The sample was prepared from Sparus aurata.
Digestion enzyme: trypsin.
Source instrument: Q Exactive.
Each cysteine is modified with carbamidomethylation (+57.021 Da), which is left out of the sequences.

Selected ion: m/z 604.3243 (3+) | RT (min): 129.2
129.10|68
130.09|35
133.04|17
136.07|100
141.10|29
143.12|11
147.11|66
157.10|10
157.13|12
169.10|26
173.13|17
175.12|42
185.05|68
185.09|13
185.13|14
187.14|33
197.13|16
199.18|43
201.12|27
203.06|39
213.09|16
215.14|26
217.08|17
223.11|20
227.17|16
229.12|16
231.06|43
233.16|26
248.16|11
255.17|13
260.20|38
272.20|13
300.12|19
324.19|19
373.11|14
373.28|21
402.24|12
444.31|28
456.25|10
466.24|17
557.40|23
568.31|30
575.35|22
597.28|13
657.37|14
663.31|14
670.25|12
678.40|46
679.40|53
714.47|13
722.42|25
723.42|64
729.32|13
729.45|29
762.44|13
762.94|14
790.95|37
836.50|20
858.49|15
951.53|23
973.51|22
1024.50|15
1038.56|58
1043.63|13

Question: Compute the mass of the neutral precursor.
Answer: A neutral mass of 1809.951 Da follows from (m/z − 1.00728) × 3.

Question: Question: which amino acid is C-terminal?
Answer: Lysine, i.e. K.

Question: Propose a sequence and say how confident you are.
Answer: DDGPIRALDEGDIALLK, probability 99%

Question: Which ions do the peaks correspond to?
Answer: y1-H2O 129.10; y1-NH3 130.09; y1 147.11; y3^2 187.14; a2 203.06; b2 231.06; y2 260.20; y3 373.28; y4 444.31; y5 557.40; y12^2 657.37; y7 729.45; y14^2 762.44; y14^2 isotope 762.94; y15^2 790.95; y8 858.49; y9 973.51

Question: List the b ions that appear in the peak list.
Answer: b2.